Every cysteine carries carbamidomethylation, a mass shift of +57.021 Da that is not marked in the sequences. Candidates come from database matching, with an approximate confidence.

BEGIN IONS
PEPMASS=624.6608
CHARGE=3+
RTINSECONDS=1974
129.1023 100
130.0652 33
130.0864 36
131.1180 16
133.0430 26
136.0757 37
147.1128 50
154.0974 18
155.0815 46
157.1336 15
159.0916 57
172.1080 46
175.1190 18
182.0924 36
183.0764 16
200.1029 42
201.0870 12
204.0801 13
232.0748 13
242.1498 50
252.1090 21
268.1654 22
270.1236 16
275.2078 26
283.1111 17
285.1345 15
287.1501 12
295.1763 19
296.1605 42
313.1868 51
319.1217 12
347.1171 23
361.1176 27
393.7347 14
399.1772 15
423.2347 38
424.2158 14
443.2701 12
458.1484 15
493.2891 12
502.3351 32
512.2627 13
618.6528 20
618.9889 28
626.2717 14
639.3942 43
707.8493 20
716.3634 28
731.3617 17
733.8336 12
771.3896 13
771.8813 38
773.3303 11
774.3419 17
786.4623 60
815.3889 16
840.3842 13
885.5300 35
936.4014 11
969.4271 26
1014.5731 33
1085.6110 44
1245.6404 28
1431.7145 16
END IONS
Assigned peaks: y1 (147.1128), y2 (275.2078), y4 (502.3351), y5 (639.3942), y6 (786.4623), y6^2+ (393.7347), y7 (885.5300), y7^2+ (443.2701), y8 (1014.5731), y9 (1085.6110), y10 (1245.6404), y11 (1431.7145), y11^2+ (716.3634), b2 (200.1029), b3 (313.1868), y1-H2O (129.1023), y1-NH3 (130.0864), y11-NH3^2+ (707.8493), y12-H2O^2+ (771.3896), y12-NH3^2+ (771.8813), b2-H2O (182.0924), b2-NH3 (183.0764), b3-H2O (295.1763), b3-NH3 (296.1605), b4-H2O (423.2347), b4-NH3 (424.2158), b7-H2O (840.3842), b8-H2O (969.4271), b12-H2O^2+ (733.8336), a2 (172.1080), precursor-H2O^3+ (618.6528), int. AE (201.0870), int. CA-CO (204.0801), int. CA (232.0748), int. LQ (242.1498), int. HN (252.1090), int. FH (285.1345), int. WC-CO (319.1217), int. WC (347.1171), int. CAE (361.1176), int. FHN (399.1772), int. HNLK (493.2891), int. FHNL (512.2627), Imm-C(cam) (133.0430), Imm-W (159.0916), precursor-H2O^3+ isotope (618.9889)
Top hit: QALQWCAEVFHNLKK
How sure: 0.99
Also possible: n/a
Calculated monoisotopic mass: 1870.9512 Da
Intensity explained: 79%
Cleavages seen: 12 of 14
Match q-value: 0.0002
Precursor neutral mass: 1870.961 Da
Order taken from the database: Q1-A2, N12-L13

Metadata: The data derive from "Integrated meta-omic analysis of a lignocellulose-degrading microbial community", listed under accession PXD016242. Conditions of this sample: organism: SEM1b microbial consortium (Ruminiclostridium thermocellum, Coprothermobacter proteolyticus, Methanothermobacter thermautotrophicus and others); material: cells from culture; medium: spruce cellulose medium; time: 23 h. Digestion: trypsin. Measured on Q Exactive (HCD).